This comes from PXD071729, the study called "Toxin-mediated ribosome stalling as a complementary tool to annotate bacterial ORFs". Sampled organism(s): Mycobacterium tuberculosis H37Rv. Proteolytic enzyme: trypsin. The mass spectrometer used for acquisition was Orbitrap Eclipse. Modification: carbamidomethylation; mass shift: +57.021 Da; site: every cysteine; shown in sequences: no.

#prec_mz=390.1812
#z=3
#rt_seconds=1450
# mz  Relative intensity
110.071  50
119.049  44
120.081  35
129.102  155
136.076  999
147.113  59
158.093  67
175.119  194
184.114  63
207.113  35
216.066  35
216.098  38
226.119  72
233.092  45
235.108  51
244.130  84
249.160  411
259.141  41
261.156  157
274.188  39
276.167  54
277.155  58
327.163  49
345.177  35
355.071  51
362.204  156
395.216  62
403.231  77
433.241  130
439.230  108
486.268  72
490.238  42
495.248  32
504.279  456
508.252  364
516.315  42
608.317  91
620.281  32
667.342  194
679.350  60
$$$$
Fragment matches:
* 175.12 = y1 +R
* 274.19 = y2 +V
* 403.23 = y3 +E
* 620.28 = y5 +GC
* 158.09 = y1-NH3
Assignment: KICM[+15.9949]GCEVR 90%
Calculated monoisotopic mass: 1167.5199 Da
Cleavages seen: 4 of 8
Protein match: Transcriptional regulator WhiB2 (whiB2, O53353)
Position in protein: 48-56
Protein's organism: Mycobacterium tuberculosis
Order not shown by the fragments: K1-M4, G5-C6
Another precursor seems to contribute: LYAATNK (2+), giving y1 147.11, y2 261.16, b2 277.16, y3 362.20, y4 433.24, y5 504.28, y6 667.34